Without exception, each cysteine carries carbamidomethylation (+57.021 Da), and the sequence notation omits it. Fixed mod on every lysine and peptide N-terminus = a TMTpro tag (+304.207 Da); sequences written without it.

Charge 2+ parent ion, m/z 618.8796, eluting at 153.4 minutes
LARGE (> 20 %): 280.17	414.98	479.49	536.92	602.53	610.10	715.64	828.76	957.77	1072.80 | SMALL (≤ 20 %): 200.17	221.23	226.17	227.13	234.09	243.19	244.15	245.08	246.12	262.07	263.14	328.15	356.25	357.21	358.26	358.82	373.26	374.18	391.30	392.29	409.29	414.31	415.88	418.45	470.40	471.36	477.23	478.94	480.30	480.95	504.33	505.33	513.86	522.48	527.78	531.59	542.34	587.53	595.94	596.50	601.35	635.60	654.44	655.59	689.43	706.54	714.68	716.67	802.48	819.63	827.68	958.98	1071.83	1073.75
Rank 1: ILALLENF
P(correct): 0.99
Also possible: -
Modifications: only the fixed ones
Monoisotopic mass: 1235.7450 Da
Precursor mass error: -0.3 ppm
Intensity explained: 51%
Bonds covered: 7 of 7
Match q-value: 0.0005
Protein match: Beta-catenin-like protein 1 (Ctnnbl1, Q9CWL8)
Position in protein: 556-563
Protein's organism: Mus musculus
Residues whose order the peaks leave open: none
Peak labels:
y2 +NF	280.17
y3 +E	409.29
y4 +L	522.48
y5 +L	635.60
y6 +A	706.54
y7 +L	819.63
b1 +I	418.45
b2 +L	531.59
b3 +A	602.53
b4 +L	715.64
b5 +L	828.76
b6 +E	957.77
b7 +N	1071.83
y2-NH3	263.14
y3-H2O	391.30
y4-NH3	505.33
precursor-H2O++	610.10
b4 isotope	716.67

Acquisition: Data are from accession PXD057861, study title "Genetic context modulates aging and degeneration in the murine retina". Organism: Mus musculus. Proteolysis: trypsin. Acquisition details: instrument Orbitrap Eclipse, fragmentation CID. Fragment masses are of low resolution, good to about 0.5 m/z.